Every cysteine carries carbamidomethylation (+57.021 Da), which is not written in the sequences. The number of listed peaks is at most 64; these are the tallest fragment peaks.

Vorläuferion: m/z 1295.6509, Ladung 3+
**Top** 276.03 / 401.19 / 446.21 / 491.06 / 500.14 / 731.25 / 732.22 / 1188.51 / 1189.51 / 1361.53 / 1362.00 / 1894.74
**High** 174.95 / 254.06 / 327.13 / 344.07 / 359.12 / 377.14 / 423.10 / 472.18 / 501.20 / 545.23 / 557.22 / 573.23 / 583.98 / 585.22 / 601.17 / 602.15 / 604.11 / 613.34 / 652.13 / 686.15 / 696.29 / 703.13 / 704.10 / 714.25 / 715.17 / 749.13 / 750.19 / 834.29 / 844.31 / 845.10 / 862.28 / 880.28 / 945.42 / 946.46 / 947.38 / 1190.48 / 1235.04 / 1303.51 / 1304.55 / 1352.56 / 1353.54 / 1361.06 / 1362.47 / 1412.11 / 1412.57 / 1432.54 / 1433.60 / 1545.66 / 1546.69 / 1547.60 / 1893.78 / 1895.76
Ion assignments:
- y10, 1188.51
- y24 2+, 1361.53
- y6, 731.25
- b2, 276.03
- y4, 446.21
- y10 isotope, 1189.51
- y12, 1432.54
- b5, 652.13
- y8, 945.42
- b6-NH3, 749.13
- y16, 1893.78
- y11, 1303.51
- y7, 844.31
- y5, 545.23
- y12 isotope, 1433.60
- y11 isotope, 1304.55
- y13, 1545.66
- y8 isotope, 946.46
- b3, 423.10
- y21 2+, 1235.04
- y25 2+, 1412.11
- y13 isotope, 1546.69
- y1, 174.95
Assignment: FQM[+15.9949]NDNIAITPGVFVITNPNHIEDNETLWVGTIR
Conf.: 99%
Mods: oxidation on M3
Molecular formula: C173H266N46O54S
Calculated monoisotopic mass: 3883.9203 Da
Mass error: +2.7 ppm
Share of listed intensity explained: 41%
Bonds covered: 17 of 33
Source protein: Carbohydrate-selective porin OprB (Tery_4465, Q10WC2)
Protein positions: 534-567

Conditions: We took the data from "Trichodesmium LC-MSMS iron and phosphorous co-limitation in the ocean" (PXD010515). Organism: Trichodesmium erythraeum IMS101. Experimental condition: strain: IMS101. Digestion enzyme: trypsin. Note that the instrument was Orbitrap Fusion. The fragment scans are low resolution (about ±0.5 m/z).